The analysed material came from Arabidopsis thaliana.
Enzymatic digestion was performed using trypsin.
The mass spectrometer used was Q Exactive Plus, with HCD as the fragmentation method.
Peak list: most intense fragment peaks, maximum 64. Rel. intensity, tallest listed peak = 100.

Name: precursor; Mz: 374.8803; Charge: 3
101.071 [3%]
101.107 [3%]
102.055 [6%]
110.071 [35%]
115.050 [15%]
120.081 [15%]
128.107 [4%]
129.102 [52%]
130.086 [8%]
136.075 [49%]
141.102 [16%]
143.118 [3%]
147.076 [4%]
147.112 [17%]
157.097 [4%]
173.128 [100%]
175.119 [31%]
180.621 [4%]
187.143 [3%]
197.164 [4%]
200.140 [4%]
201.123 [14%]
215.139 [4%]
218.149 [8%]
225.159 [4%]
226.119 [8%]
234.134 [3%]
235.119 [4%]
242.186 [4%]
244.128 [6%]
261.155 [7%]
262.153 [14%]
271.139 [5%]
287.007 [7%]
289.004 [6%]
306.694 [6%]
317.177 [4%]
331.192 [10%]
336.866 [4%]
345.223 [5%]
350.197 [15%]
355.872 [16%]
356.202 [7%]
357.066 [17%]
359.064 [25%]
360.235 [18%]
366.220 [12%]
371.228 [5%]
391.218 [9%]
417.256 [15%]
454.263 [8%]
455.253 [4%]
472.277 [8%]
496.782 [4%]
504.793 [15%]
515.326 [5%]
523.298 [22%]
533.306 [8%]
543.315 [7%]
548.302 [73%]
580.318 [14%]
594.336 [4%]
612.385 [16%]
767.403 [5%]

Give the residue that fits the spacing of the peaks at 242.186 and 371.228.
The match is glutamate (E): gap 129.042, residue mass 129.043.

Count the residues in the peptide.
8 residues in total.

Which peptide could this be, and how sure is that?
KLETAYK(+114.04)R, near certain, 99%

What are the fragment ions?
136.08,imm. Y
175.12,y1
417.26,y2
580.32,y3
472.28,b4
454.26,b4-H2O
543.32,b5
102.06,imm. E
371.23,b3
455.25,b4-NH3
242.19,b2
225.16,b2-NH3
101.11,a1